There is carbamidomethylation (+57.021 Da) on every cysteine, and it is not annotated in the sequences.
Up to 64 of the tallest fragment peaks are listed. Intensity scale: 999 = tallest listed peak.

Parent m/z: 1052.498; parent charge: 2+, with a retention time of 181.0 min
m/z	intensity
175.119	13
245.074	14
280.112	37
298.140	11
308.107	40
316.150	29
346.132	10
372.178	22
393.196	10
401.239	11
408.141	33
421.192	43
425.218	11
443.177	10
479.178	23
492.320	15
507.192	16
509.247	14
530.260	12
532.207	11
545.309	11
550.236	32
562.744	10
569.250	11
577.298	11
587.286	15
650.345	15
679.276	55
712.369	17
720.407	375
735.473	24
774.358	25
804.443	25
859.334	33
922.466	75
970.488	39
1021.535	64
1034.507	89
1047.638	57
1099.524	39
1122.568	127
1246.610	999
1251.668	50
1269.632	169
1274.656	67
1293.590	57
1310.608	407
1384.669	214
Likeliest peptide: DEYAQIDFTVSDPVVSYR (confident, 99%)
Formula: C94H138N22O33
Monoisotopic mass: 2102.9797 Da
Backbone bonds with an ion: 11 of 17
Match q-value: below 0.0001
Source protein: Elongation factor 2, putative (BN1205_043820, B6KID3)
Precursor neutral mass: 2102.981 Da
Order taken from the database: D1-E2, Q5-I6, S11-D12, P13-V15, S16-Y17
Ions assigned:
  175.119 y1
  425.218 y3
  720.407 y6
  922.466 y8
  1021.535 y9
  1122.568 y10
  1269.632 y11
  1384.669 y12
  245.074 b2
  408.141 b3
  479.178 b4
Probably co-isolated: CFIEEIPDETM(ox)VIGNYR, 2+, precursor 1051.49. Ions: b2 308.107, b3 421.192, y4 509.247, b4 550.236, b5 679.276, y11 1310.608

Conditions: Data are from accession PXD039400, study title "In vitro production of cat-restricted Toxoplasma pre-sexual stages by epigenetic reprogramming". Species in the dataset: Homo sapiens and Toxoplasma gondii RH. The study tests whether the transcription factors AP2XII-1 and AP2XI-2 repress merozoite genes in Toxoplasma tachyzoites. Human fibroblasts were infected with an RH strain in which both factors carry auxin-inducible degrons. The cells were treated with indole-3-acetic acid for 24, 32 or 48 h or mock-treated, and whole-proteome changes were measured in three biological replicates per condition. The sample: strain: RH AP2XII-1 mAID / AP2XI-2 mAID; material: infected human foreskin fibroblast cells; genotype: AP2XII-1 and AP2XI-2 conditional double knockdown (auxin-inducible degron); treatment: indole-3-acetic acid (AP2 depletion); time: 48 h; medium: DMEM with 10% fetal bovine serum. enzyme=trypsin. The instrument used was Q Exactive HF.